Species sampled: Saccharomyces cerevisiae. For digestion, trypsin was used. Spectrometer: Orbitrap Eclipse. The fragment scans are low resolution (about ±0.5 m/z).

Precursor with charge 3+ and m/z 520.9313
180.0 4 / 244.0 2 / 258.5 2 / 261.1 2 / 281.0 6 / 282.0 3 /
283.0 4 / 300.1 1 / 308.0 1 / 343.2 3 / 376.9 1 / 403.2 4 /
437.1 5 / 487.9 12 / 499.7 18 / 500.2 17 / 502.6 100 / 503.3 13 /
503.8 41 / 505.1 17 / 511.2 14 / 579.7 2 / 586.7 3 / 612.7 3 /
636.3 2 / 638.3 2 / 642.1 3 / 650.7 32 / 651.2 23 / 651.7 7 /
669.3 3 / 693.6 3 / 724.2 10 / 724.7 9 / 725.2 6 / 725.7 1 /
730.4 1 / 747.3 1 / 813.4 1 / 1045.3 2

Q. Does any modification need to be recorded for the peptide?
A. Yes (oxidation on M2).

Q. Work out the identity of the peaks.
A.
403.2,y(3)
730.4,y(6)
586.7,y(10)++
650.7,y(11)++
724.2,y(12)++
261.1,b(2)
503.3,b(4)

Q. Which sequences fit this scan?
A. IM[Oxidation]QNDRGDVIIDR
Estimated confidence: firm

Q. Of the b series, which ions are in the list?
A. b2 and b4.

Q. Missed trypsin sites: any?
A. 1, C-terminal to R6.